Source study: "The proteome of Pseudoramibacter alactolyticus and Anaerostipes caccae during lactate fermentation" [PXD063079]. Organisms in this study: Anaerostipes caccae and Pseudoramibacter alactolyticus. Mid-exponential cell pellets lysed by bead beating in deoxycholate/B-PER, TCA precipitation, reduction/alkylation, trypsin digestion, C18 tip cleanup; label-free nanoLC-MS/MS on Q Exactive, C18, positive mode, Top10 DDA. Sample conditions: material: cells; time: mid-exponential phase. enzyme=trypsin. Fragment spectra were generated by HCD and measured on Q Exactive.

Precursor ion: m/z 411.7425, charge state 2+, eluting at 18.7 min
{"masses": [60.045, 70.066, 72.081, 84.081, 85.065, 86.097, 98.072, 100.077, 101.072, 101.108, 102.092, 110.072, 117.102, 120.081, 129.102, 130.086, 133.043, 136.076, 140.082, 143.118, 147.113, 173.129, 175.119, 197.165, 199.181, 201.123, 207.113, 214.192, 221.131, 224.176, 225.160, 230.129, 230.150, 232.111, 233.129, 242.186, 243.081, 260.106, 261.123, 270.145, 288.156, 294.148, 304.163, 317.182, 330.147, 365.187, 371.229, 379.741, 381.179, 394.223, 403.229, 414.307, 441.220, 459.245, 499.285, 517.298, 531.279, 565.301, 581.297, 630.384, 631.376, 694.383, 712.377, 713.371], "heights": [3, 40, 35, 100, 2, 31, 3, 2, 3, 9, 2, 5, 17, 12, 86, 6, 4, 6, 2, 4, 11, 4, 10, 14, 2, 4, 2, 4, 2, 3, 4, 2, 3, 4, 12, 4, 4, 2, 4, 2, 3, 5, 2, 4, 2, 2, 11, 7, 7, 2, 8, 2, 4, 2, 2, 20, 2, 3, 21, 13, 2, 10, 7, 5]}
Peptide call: KISLSM(+15.99)K, probability 99%
Mods: oxidation on M6 | Formula: C35H67N9O11S | Calculated mass: 821.4681 Da | Error: +2.9 ppm | Share of listed intensity explained: 58% | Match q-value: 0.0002 | Precursor neutral mass: 821.470 Da | Order not shown by the fragments: S3-L4
Fragment assignments: S immonium 60.045; K-NH3 immonium 84.081; L/I immonium 86.097; a1 101.108; y1-H2O 129.102; y1-NH3 130.086; y1 147.113; a2 214.192; b2-H2O 224.176; b2-NH3 225.160; y2-CH4SO 230.150; b2 242.186; y2 294.148; y3-CH4SO 317.182; p-CH4SO^2 379.741; y3 381.179; p-NH3^2 403.229; y5-CH4SO 517.298; y5 581.297; y6-CH4SO 630.384; y6 694.383